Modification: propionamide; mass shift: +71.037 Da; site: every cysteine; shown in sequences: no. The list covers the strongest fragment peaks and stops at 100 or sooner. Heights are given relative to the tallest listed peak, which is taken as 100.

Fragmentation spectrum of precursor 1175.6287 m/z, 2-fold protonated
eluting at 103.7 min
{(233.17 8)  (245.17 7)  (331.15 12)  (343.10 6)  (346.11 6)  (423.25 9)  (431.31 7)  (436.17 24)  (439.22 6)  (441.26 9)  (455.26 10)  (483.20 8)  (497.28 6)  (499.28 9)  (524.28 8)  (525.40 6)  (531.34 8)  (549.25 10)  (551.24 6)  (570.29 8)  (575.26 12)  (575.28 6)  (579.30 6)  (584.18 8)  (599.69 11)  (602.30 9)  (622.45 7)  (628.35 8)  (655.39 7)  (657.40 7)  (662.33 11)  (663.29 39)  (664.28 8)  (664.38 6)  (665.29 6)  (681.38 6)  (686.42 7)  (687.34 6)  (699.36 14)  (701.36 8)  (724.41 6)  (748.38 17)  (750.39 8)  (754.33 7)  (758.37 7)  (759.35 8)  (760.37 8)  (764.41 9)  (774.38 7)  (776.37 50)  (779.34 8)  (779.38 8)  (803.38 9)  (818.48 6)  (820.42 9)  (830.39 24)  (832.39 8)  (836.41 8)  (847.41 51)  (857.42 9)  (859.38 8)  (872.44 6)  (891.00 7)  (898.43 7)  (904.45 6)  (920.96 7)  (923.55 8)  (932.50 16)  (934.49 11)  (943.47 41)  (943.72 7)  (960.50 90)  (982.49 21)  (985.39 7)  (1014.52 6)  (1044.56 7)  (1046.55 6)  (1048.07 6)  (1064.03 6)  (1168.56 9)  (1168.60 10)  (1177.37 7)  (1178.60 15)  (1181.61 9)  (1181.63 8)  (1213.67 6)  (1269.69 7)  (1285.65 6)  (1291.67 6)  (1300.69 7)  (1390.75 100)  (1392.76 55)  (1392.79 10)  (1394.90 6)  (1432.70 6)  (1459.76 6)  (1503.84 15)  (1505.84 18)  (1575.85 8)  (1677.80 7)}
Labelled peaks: 1390.75 = y12, 960.50 = b8, 847.41 = b7, 776.37 = b6, 943.47 = b8-NH3, 663.29 = b5, 830.39 = b7-NH3, 436.17 = b3, 982.49 = y8, 748.38 = a6, 932.50 = a8, 1503.84 = y13, 549.25 = b4, 759.35 = b6-NH3, 657.40 = int. PIVVFT, 758.37 = b6-H2O, 1269.69 = b11
Best match: NCFLNLAIPIVVFTETTEVR
Match confidence: very likely
PTMs: only the fixed ones
Theoretical neutral mass: 2349.2403 Da
Precursor mass error: +1.1 ppm

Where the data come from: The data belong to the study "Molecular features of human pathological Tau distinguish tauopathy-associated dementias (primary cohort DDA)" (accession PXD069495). Sample organism: Homo sapiens. Conditions of this sample: material: cerebral cortex; clinical group: chronic traumatic encephalopathy; extract: sarkosyl-insoluble fraction. The digestion used trypsin. Run on timsTOF Pro.